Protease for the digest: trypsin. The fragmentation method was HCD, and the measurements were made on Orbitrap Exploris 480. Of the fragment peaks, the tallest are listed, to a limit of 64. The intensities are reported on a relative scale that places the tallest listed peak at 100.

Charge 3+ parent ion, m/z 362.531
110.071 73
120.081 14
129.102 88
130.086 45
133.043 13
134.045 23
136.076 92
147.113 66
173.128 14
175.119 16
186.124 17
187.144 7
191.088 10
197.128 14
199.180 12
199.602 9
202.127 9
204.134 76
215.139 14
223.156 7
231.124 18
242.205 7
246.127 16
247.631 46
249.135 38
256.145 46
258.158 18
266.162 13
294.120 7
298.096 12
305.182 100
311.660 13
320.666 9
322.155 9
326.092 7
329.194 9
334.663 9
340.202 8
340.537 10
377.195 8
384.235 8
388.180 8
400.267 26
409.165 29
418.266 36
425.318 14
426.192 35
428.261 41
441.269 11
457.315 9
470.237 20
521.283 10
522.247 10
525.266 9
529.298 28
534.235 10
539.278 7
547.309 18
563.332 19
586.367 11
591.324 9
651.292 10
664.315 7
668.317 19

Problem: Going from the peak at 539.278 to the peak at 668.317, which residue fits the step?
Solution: A residue mass of 129.043, that of glutamate (E), matches the observed gap of 129.039.

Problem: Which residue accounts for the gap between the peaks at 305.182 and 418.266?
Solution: Delta = 113.084; match: leucine or isoleucine (L/I) (residue mass 113.084).

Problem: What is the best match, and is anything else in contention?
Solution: KHC(cam)IEITGK
Confidence in the match: 0.99
Other contenders: none

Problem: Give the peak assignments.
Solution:
- imm H, 110.071
- y(1)-H2O, 129.102
- y(1)-NH3, 130.086
- imm C(cam), 133.043
- y(1), 147.113
- y(2)-H2O, 186.124
- internal IT-CO, 187.144
- internal IT-H2O, 197.128
- y(2), 204.134
- internal IT, 215.139
- b(2)-NH3, 249.135
- b(2), 266.162
- internal HC(cam), 298.096
- y(3), 305.182
- b(5)++, 334.663
- b(3)-NH3, 409.165
- y(4), 418.266
- b(3), 426.192
- b(8)++, 470.237
- b(4)-NH3, 522.247
- y(5)-H2O, 529.298
- b(4), 539.278
- y(5), 547.309
- b(5)-NH3, 651.292
- b(5), 668.317